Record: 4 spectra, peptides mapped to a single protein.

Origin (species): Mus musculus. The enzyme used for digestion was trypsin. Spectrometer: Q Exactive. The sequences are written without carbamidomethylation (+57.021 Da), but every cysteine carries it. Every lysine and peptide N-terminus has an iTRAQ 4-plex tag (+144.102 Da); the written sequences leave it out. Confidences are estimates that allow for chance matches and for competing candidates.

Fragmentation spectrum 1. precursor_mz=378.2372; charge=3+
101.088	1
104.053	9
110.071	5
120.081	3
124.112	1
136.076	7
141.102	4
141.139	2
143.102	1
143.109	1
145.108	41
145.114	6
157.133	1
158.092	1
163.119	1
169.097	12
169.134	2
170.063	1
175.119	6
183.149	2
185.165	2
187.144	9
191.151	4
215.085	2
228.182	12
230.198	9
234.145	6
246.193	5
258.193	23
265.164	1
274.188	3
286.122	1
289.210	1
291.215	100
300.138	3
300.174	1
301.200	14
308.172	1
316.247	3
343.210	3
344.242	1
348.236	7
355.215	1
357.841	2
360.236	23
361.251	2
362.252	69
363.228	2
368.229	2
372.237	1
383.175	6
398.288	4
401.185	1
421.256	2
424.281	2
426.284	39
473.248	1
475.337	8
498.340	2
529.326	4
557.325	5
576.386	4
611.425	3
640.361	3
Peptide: IPAMTIAK
Estimated probability: 99%
Competing matches: n/a
Ions assigned:
ion	m/z
immonium M	104.05
int. PA-CO	141.10
whole tag	145.11
int. PA	169.10
a1	230.20
b1	258.19
y1-NH3	274.19
y1	291.22
int. PAM	300.14
y2-H2O	344.24
y2	362.25
prec-H2O(3+)	372.24
a3	398.29
int. PAMT	401.19
b3	426.28
y3	475.34
a4	529.33
b4	557.33
y4	576.39
b5-H2O	640.36

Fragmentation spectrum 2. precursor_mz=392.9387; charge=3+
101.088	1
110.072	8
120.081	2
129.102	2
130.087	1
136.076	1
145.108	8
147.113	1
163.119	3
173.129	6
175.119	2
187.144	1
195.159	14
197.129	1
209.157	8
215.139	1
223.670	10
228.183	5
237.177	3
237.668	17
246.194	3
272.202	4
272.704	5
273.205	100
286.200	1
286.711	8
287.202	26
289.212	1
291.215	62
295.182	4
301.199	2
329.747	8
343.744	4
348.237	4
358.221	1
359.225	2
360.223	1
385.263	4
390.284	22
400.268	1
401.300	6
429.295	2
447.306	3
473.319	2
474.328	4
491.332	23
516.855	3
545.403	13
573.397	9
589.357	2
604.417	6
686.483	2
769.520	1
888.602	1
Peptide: KGVITVK
Estimated probability: 99%
Competing matches: n/a
Ions assigned:
ion	m/z
whole tag	145.11
int. IT-CO	187.14
int. IT-H2O	197.13
b1(2+)	209.16
int. IT	215.14
b2(2+)	237.67
y1-H2O	273.21
b3(2+)	287.20
y1	291.22
b4(2+)	343.74
b5-H2O(2+)	385.26
y2	390.28
y3-H2O	473.32
b2	474.33
y3	491.33
a3	545.40
b3	573.40
y4	604.42
b4	686.48
b5-H2O	769.52

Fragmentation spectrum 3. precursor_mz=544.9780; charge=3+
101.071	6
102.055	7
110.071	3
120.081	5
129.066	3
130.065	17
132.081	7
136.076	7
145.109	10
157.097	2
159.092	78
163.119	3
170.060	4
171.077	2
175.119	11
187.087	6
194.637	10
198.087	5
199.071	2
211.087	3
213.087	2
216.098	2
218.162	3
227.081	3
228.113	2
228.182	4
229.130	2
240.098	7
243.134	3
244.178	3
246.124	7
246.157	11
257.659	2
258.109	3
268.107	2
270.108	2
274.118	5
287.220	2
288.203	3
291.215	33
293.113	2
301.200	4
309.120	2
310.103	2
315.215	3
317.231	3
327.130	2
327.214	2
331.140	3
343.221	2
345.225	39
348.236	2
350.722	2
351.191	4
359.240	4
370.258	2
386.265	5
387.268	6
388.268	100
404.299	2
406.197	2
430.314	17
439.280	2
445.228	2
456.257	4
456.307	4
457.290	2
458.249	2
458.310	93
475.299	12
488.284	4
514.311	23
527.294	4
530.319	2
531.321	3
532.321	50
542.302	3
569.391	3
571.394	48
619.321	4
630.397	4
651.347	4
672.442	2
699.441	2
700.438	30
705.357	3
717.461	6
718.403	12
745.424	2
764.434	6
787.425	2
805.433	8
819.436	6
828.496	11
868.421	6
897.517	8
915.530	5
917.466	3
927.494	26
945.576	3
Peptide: TVIIEQSWGSPK
Estimated probability: 99%
Competing matches: n/a
Ions assigned:
ion	m/z
immonium Q	101.07
immonium E	102.06
whole tag	145.11
immonium W	159.09
y2(2+)	194.64
int. QS-H2O	198.09
int. QS	216.10
a1	218.16
int. EQ-H2O	240.10
int. IE	243.13
int. SW-CO	246.12
b1	246.16
y4-H2O(2+)	257.66
int. EQ	258.11
int. SW	274.12
y1	291.22
a2	317.23
b2-H2O	327.21
int. SWG	331.14
b2	345.23
y5-NH3(2+)	351.19
y2-H2O	370.26
y2	388.27
a3	430.31
y3-H2O	457.29
y7-H2O(2+)	458.25
b3	458.31
y3	475.30
y4-H2O	514.31
y4	532.32
b4	571.39
a5	672.44
b5	700.44
y5	718.40
y6-H2O	787.43
y6	805.43
b6	828.50
b7-H2O	897.52
b7	915.53

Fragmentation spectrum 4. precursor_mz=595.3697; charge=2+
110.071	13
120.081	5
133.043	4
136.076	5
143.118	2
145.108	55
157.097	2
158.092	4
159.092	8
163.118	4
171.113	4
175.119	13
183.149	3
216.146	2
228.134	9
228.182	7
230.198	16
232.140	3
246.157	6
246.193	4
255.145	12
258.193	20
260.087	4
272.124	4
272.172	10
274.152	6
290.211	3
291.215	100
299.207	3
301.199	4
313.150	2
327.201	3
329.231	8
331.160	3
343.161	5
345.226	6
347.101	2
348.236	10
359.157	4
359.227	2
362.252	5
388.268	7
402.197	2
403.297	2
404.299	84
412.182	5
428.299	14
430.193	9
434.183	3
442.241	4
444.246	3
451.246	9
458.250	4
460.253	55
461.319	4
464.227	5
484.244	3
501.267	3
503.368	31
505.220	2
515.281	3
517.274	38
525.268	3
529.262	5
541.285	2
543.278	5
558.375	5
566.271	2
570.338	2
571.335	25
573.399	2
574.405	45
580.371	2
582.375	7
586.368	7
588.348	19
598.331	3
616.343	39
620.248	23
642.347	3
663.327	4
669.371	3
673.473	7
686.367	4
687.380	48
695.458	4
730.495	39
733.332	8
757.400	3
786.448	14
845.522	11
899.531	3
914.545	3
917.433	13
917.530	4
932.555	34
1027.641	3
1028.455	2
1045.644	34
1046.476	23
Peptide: LSDGVAVLK
Estimated probability: 99%
Competing matches: n/a
Ions assigned:
ion	m/z
int. VA-CO	143.12
whole tag	145.11
int. GV	157.10
int. VA	171.11
int. GVA	228.13
a1	230.20
b1	258.19
int. SDG	260.09
int. DGV	272.12
y1	291.22
int. GVAV	327.20
int. DGVA	343.16
b2	345.23
int. SDGV	359.16
y2	404.30
b3-H2O	442.24
b3	460.25
y3	503.37
b4	517.27
y4	574.41
prec-H2O(2+)	586.37
a5	588.35
b5-H2O	598.33
b5	616.34
b6-H2O	669.37
y5	673.47
b6	687.38
y6	730.50
b7	786.45
y7	845.52
b8	899.53
y8-H2O	914.55
y8	932.56

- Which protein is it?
  60 kDa heat shock protein, mitochondrial (Hspd1, P63038).

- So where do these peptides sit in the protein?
  TVIIEQSWGSPK (61-72), KGVITVK (196-202), LSDGVAVLK (397-405), IPAMTIAK (474-481).

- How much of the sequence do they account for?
  Covered: 36 of 573 residues = 6%.